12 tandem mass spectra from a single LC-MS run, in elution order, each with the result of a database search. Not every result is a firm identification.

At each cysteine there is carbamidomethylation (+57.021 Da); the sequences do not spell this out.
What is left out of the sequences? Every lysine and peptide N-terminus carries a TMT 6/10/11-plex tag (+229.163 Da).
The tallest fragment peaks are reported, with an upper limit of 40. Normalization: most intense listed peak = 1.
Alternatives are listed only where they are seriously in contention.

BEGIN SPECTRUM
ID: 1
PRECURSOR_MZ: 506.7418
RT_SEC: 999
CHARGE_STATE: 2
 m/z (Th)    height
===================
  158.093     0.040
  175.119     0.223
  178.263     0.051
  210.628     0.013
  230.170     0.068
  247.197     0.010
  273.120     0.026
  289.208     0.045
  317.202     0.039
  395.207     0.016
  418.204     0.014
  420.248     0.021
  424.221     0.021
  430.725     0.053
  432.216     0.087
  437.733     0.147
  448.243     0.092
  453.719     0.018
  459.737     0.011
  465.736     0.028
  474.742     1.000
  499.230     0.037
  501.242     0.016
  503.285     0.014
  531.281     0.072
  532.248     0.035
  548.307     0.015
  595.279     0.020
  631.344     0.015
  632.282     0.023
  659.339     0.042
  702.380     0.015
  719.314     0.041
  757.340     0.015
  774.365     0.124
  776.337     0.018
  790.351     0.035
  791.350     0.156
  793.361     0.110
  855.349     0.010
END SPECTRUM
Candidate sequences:
#1 M[+15.9949]AM[+15.9949]DAGR [90%]
Labelled peaks: {"y1-NH3": 158.093, "y1": 175.119, "cleaved tag": 230.170, "y4": 418.204, "a2": 420.248, "b2": 448.243, "p-CH4SO²⁺": 474.742, "y5-CH4SO": 501.242, "b3-CH4SO": 531.281, "b3": 595.279, "b6-CH4SO": 774.365}

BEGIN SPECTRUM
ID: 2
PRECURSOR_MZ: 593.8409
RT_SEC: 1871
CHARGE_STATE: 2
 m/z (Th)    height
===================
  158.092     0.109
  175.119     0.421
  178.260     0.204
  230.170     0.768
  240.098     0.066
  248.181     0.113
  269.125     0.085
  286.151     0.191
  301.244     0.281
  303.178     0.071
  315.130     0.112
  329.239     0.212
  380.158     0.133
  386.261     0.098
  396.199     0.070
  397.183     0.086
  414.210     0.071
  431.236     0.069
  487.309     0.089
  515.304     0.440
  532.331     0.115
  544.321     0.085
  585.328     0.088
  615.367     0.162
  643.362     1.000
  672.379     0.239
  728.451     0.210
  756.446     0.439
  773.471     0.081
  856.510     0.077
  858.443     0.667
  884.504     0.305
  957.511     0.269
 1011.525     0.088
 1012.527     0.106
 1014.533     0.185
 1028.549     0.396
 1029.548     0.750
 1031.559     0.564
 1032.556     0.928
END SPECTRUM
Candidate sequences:
#1 VGEQLQQR [99%]
Labelled peaks: {"y1-NH3": 158.092, "y1": 175.119, "cleaved tag": 230.170, "y2-NH3": 286.151, "a1": 301.244, "y2": 303.178, "int. GEQ": 315.130, "b1": 329.239, "b2": 386.261, "y3-NH3": 414.210, "y3": 431.236, "a3": 487.309, "b3": 515.304, "y4": 544.321, "p-NH3²⁺": 585.328, "a4": 615.367, "b4": 643.362, "y5": 672.379, "a5": 728.451, "b5": 756.446, "a6": 856.510, "y7": 858.443, "b6": 884.504}

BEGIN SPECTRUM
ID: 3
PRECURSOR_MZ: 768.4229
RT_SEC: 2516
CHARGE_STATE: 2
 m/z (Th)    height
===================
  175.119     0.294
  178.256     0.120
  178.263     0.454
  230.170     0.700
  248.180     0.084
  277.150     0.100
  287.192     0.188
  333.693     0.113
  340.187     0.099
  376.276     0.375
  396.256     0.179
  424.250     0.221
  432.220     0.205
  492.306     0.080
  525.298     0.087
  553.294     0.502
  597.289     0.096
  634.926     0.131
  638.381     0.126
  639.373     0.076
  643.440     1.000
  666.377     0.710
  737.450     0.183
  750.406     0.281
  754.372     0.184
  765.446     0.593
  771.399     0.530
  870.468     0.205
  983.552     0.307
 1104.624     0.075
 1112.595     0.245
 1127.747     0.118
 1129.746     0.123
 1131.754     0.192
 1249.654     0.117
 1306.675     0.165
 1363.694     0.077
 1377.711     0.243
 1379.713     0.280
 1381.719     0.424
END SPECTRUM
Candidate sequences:
#1 GHELVPLEQER [99%]
Labelled peaks: {"y1": 175.119, "cleaved tag": 230.170, "b1": 287.192, "int. PLE": 340.187, "a2": 396.256, "b2": 424.250, "y3": 432.220, "a3": 525.298, "b3": 553.294, "int. PLEQE": 597.289, "a4": 638.381, "b4": 666.377, "a5": 737.450, "y6-NH3": 754.372, "b5": 765.446, "y6": 771.399, "y7": 870.468, "y8": 983.552, "b8": 1104.624, "y9": 1112.595, "y10": 1249.654}

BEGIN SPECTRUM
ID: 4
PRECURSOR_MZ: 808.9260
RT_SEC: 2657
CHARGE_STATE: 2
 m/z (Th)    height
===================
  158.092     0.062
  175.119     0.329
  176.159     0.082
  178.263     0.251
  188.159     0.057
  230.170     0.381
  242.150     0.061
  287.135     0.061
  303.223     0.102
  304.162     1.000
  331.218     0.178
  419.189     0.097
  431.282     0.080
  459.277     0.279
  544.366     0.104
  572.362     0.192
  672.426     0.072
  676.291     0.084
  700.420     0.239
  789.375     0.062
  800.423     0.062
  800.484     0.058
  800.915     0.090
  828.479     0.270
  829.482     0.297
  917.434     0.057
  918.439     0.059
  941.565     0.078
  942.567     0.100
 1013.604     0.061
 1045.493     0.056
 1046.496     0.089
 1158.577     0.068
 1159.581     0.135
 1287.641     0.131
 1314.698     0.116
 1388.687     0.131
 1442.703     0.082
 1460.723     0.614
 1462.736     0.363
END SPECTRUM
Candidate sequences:
#1 TQLQQIAGEDER [99%]
Labelled peaks: {"y1-NH3": 158.092, "y1": 175.119, "cleaved tag": 230.170, "int. QL": 242.150, "y2-NH3": 287.135, "a1": 303.223, "y2": 304.162, "b1": 331.218, "y3": 419.189, "a2": 431.282, "b2": 459.277, "a3": 544.366, "b3": 572.362, "a4": 672.426, "y6": 676.291, "b4": 700.420, "y7": 789.375, "a5": 800.484, "b5": 828.479, "y8": 917.434, "y8+i": 918.439, "b6": 941.565, "y9": 1045.493, "y10": 1158.577}

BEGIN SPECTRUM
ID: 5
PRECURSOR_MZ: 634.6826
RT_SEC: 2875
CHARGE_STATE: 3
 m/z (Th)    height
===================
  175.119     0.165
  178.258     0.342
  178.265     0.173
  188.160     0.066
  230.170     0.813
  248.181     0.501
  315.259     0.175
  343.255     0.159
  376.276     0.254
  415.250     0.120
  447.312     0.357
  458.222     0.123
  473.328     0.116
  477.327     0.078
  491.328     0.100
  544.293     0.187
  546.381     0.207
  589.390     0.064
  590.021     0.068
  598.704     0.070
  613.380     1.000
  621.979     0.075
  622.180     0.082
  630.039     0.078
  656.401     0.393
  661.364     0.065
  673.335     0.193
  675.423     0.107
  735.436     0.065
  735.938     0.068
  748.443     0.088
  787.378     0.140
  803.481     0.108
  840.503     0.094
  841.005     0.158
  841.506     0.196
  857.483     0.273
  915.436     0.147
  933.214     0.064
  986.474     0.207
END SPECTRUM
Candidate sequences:
#1 NAEENQAIQEVAK [99%]
Labelled peaks: {"cleaved tag": 230.170, "y1": 376.276, "b2": 415.250, "y2": 447.312, "b3": 544.293, "y3": 546.381, "b4": 673.335, "y4": 675.423, "b5": 787.378, "y5": 803.481, "b6": 915.436, "b7": 986.474}

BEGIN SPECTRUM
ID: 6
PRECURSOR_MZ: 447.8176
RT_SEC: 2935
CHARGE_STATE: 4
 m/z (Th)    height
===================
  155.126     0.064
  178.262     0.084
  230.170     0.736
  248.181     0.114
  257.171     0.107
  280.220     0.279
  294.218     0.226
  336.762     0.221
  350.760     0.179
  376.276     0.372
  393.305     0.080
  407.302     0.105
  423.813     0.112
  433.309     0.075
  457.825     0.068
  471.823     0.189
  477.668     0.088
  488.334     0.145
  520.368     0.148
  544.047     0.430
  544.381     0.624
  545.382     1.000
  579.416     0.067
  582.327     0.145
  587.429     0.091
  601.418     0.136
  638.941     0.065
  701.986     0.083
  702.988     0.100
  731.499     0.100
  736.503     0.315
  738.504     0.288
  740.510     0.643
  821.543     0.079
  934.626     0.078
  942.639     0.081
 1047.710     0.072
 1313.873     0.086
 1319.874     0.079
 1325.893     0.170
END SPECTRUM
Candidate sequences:
#1 KIIELKK [45%]
#2 KLLELKK [45%]
#3 KILELKK [10%]
Labelled peaks, taking the likeliest candidate: {"cleaved tag": 230.170, "b1²⁺": 294.218, "b2²⁺": 350.760, "y1": 376.276, "b3²⁺": 407.302, "y3²⁺": 423.813, "b4²⁺": 471.823, "y4²⁺": 488.334, "b1": 587.429, "y6²⁺": 601.418, "b4": 942.639}

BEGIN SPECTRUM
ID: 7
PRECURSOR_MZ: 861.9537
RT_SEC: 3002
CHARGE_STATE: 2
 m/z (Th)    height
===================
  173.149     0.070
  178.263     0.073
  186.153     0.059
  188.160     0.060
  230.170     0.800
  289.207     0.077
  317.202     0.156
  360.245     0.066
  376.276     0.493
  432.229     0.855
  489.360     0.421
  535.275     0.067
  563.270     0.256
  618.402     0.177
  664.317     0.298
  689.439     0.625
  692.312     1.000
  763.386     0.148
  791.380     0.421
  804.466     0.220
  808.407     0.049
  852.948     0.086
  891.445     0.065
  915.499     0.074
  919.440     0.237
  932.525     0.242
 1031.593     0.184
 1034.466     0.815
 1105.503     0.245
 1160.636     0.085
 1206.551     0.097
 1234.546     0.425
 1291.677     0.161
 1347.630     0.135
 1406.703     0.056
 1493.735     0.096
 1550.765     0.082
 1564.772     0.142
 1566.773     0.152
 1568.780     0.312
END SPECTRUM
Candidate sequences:
#1 SDMEVQDAELK [99%]
Labelled peaks: {"cleaved tag": 230.170, "a1": 289.207, "b1": 317.202, "y1": 376.276, "b2": 432.229, "y2": 489.360, "a3": 535.275, "b3": 563.270, "y3": 618.402, "a4": 664.317, "y4": 689.439, "b4": 692.312, "a5": 763.386, "b5": 791.380, "y5": 804.466, "p-H2O²⁺": 852.948, "a6": 891.445, "y6-NH3": 915.499, "b6": 919.440, "y6": 932.525, "y7": 1031.593, "b7": 1034.466, "b8": 1105.503, "y8": 1160.636, "a9": 1206.551, "b9": 1234.546, "y9": 1291.677, "b10": 1347.630, "y10": 1406.703}

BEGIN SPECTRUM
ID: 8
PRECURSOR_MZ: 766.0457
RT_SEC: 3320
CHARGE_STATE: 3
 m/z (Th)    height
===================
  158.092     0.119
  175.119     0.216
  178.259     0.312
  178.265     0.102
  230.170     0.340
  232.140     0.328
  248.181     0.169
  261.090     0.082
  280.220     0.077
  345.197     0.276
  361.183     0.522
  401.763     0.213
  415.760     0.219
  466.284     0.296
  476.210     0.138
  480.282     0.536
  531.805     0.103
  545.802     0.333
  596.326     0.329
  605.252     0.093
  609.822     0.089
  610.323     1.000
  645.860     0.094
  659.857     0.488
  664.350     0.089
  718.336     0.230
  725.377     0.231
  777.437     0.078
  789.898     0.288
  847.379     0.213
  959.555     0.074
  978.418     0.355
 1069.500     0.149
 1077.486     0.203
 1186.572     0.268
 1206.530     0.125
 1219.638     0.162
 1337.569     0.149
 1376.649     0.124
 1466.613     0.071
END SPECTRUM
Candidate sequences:
#1 KNEEMEVMELEDEGR [99%]
Labelled peaks: {"y1-NH3": 158.092, "y1": 175.119, "cleaved tag": 230.170, "y2": 232.140, "int. EM": 261.090, "y3": 361.183, "b3²⁺": 415.760, "y4": 476.210, "b4²⁺": 480.282, "b5²⁺": 545.802, "y5": 605.252, "b6²⁺": 610.323, "b7²⁺": 659.857, "y6": 718.336, "b8²⁺": 725.377, "b9²⁺": 789.898, "y7": 847.379, "b4": 959.555, "y8": 978.418, "y9": 1077.486, "y10": 1206.530, "b6": 1219.638, "y11": 1337.569, "y12": 1466.613}

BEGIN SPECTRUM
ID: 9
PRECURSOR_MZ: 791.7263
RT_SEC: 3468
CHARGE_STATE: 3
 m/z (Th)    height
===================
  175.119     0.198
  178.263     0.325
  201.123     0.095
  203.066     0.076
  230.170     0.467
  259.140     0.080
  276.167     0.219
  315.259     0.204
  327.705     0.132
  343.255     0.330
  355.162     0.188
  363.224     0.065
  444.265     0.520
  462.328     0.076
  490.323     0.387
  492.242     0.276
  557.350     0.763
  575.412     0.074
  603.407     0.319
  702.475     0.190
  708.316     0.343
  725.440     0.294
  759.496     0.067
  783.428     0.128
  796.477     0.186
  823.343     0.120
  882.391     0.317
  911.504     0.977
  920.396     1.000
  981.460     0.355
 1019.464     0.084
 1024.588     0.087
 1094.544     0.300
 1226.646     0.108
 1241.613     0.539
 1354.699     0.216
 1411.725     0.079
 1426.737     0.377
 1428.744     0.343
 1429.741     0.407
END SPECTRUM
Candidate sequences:
#1 VDIPAADLSDQVPDTDSETR [99%]
Labelled peaks: {"y1": 175.119, "int. LS": 201.123, "int. SD": 203.066, "cleaved tag": 230.170, "y2-NH3": 259.140, "y2": 276.167, "int. PAAD": 355.162, "b2": 444.265, "y4": 492.242, "b3": 557.350, "y6": 708.316, "b5": 725.440, "b6": 796.477, "y7": 823.343, "b7": 911.504, "y8": 920.396, "y9": 1019.464, "b8": 1024.588, "b10": 1226.646, "b11": 1354.699}
Further peaks fit a co-eluting peptide: LFIVGSNSSSSTR/2 at m/z 792.43, with b2 490.323, b3 603.407, b4 702.475, b5 759.496, y9 882.391, y10 981.460, y11 1094.544, y12 1241.613

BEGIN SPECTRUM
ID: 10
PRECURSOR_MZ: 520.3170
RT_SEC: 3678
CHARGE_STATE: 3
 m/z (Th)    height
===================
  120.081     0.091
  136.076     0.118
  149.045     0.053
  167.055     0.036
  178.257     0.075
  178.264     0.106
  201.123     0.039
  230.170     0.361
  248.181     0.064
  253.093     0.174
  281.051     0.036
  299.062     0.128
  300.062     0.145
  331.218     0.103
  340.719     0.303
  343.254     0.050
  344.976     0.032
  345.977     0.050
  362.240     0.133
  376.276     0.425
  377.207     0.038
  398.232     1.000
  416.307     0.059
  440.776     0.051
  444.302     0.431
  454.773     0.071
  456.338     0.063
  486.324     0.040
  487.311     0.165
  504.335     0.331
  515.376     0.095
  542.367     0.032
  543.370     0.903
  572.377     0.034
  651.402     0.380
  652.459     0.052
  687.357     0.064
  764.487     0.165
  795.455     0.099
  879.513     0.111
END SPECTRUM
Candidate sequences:
#1 TLVHDLFQK [99%]
Labelled peaks: {"F immonium": 120.081, "cleaved tag": 230.170, "int. HD": 253.093, "b1": 331.218, "b4²⁺": 340.719, "y1": 376.276, "b5²⁺": 398.232, "a2": 416.307, "b2": 444.302, "b6²⁺": 454.773, "y2-H2O": 486.324, "y2-NH3": 487.311, "y2": 504.335, "a3": 515.376, "b3": 543.370, "y3": 651.402, "y4": 764.487, "b5": 795.455, "y5": 879.513}

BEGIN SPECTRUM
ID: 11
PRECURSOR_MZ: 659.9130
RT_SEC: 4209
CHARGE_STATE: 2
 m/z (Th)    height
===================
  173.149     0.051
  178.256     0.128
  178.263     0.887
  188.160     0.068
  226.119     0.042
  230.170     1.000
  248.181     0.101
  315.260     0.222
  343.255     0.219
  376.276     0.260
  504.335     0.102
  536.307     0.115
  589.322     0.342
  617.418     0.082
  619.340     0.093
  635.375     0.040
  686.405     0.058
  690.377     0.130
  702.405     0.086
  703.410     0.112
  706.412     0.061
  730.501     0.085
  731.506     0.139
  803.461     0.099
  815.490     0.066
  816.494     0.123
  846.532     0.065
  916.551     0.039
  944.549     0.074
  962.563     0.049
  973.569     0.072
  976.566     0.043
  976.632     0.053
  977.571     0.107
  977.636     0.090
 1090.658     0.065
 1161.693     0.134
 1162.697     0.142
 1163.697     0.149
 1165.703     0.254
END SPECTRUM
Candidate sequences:
#1 LMDLLQK [99%]
Labelled peaks: {"cleaved tag": 230.170, "a1": 315.260, "b1": 343.255, "y1": 376.276, "y2": 504.335, "b3": 589.322, "y3": 617.418, "b4": 702.405, "y4": 730.501, "b5": 815.490, "y6": 976.566}

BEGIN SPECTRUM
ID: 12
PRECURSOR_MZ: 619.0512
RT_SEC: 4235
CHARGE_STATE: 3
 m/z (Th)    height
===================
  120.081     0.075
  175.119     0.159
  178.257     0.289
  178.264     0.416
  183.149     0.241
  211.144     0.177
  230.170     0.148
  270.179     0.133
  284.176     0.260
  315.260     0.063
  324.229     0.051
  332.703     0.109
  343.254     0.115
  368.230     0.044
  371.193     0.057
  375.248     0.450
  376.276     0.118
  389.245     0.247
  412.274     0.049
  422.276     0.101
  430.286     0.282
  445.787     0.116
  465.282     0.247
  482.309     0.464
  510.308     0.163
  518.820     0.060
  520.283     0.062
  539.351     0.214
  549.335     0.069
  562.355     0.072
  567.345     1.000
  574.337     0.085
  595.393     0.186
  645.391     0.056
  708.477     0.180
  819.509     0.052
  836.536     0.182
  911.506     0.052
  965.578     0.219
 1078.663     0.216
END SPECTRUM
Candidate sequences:
#1 LSHPLLEQLLPPLR [99%]
Labelled peaks: {"y1": 175.119, "int. PL-CO": 183.149, "int. PL": 211.144, "cleaved tag": 230.170, "b3²⁺": 284.176, "a1": 315.260, "int. PLL": 324.229, "b4²⁺": 332.703, "b1": 343.254, "y3-NH3": 368.230, "int. LEQ": 371.193, "b5²⁺": 389.245, "b2-H2O": 412.274, "b2": 430.286, "b6²⁺": 445.787, "y4-NH3": 465.282, "y4": 482.309, "b7²⁺": 510.308, "a3": 539.351, "b3-H2O": 549.335, "b3": 567.345, "b8²⁺": 574.337, "y5": 595.393, "y6": 708.477, "y7-NH3": 819.509, "y7": 836.536, "y8": 965.578, "y9": 1078.663}

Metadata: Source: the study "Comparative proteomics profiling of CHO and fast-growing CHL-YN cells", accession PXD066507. Derived from Cricetulus griseus. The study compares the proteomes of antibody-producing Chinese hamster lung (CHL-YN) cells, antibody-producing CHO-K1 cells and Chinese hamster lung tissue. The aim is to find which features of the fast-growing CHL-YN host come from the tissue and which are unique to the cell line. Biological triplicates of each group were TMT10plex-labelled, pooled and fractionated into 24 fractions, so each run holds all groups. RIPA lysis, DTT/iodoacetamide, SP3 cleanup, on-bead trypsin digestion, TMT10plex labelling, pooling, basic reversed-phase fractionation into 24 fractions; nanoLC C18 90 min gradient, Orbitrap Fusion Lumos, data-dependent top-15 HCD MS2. enzyme=trypsin. The measurements used Orbitrap Fusion Lumos as the mass spectrometer and HCD for fragmentation.